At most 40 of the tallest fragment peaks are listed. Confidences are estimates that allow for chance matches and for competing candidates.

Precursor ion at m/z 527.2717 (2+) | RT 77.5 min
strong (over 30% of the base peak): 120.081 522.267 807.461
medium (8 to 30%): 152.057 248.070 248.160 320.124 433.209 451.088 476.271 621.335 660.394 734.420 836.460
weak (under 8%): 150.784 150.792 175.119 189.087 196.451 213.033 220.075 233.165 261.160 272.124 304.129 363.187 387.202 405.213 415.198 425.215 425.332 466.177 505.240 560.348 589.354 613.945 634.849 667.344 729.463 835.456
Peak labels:
  175.119 y1
  425.215 y3
  522.267 y4
  621.335 y5
  734.420 y6
  320.124 b3
  433.209 b4
  505.240 y4-NH3
  415.198 b4-H2O
  405.213 a4
  233.165 internal FL-CO
  261.160 internal FL
  120.081 F immonium
Suggested sequence: GDFLVPSYR
Chance of being right: 99%
Close rivals: nothing close
Mods: none | Monoisotopic mass: 1052.5291 Da | Mass error: -0.2 ppm | Intensity explained: 54% | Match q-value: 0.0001 | Neutral mass: 1052.529 Da

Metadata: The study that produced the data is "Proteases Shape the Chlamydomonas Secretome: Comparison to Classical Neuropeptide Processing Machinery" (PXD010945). Sample origin: Chlamydomonas reinhardtii. Enzymatic digestion was performed using trypsin. The experiment used Orbitrap Fusion as its mass spectrometer.